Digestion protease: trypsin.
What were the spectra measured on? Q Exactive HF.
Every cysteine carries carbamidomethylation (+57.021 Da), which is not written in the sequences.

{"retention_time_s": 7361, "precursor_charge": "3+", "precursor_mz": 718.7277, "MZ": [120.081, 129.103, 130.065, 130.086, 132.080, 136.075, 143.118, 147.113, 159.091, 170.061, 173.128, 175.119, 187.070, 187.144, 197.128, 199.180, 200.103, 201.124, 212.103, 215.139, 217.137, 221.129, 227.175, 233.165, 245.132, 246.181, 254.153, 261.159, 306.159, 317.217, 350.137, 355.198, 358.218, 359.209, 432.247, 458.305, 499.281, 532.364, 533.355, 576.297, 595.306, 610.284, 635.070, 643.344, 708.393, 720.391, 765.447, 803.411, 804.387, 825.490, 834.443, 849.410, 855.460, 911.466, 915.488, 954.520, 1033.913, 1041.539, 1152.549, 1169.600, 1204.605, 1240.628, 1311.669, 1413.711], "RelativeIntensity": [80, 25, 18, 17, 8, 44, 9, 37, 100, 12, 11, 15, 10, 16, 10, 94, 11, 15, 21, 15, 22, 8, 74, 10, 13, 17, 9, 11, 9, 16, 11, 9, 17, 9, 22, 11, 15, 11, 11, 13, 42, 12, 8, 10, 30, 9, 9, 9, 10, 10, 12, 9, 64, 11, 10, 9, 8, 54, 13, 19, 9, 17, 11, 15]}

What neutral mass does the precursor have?
Neutral mass: 2153.161 Da; formula: (m/z − 1.00728) × 3.

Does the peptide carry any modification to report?
No.

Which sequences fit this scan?
IIMIGTLTAAQWFIYDAVK, probability 99%

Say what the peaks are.
159.09 Imm-W | 199.18 a2 | 120.08 Imm-F | 227.18 b2 | 855.46 y7 | 1041.54 y8 | 136.08 Imm-Y | 595.31 y5 | 147.11 y1 | 708.39 y6 | 129.10 y1-H2O | 432.25 y4 | 217.14 internal-IM-CO | 1169.60 y9 | 358.22 b3 | 1240.63 y10 | 246.18 y2 | 130.09 y1-NH3 | 317.22 y3 | 187.14 internal-TL-CO | 215.14 internal-TL | 576.30 y9-H2O^2 | 245.13 internal-IM | 350.14 internal-YDA | 1311.67 y11 | 261.16 internal-FI | 200.10 internal-AQ | 233.17 internal-FI-CO | 825.49 b8-H2O | 187.07 internal-DA | 197.13 internal-TL-H2O

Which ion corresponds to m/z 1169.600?
You are looking at y9 at m/z 1169.600, which corresponds to the last 9 residues (QWFIYDAVK), charge 1+.